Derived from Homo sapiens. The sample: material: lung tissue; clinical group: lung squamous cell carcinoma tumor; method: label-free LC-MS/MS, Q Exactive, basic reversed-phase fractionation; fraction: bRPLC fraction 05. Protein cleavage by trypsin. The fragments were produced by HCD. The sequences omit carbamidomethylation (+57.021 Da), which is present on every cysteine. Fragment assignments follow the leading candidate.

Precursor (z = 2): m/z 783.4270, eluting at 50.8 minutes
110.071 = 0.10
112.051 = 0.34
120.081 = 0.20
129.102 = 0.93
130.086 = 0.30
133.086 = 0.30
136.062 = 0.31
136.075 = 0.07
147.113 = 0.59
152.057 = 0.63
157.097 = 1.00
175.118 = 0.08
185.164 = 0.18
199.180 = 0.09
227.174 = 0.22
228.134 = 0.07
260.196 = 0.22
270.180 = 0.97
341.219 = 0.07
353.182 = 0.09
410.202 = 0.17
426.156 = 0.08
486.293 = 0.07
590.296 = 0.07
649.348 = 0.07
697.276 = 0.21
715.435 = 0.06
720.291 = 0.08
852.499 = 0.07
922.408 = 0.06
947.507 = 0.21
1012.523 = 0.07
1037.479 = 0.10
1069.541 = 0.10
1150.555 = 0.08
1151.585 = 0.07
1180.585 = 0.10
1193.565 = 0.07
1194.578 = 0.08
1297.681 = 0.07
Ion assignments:
147.11	y1+
260.20	y2+
715.44	y7+
852.50	y8+
1012.52	y9+
1069.54	y10+
157.10	b1+
270.18	b2+
1193.57	b11+
130.09	y1-NH3+
1180.59	y11-NH3+
590.30	y11-H2O++
129.10	a1+
199.18	LI-CO internal
227.17	LI internal
228.13	VQ internal
341.22	LVQ internal
426.16	GCHA internal
110.07	H immonium
1194.58	b11+ M+1
Hits:
1. [+43.0058]-ILVQGCHAAAELIK (confidence 0.99)
Modifications: carbamylation on the N-terminus; Monoisotopic mass: 1564.8395 Da; Matched intensity: 61%; Cleavages seen: 9 of 13; Order not shown by the fragments: V3-Q4, A8-E11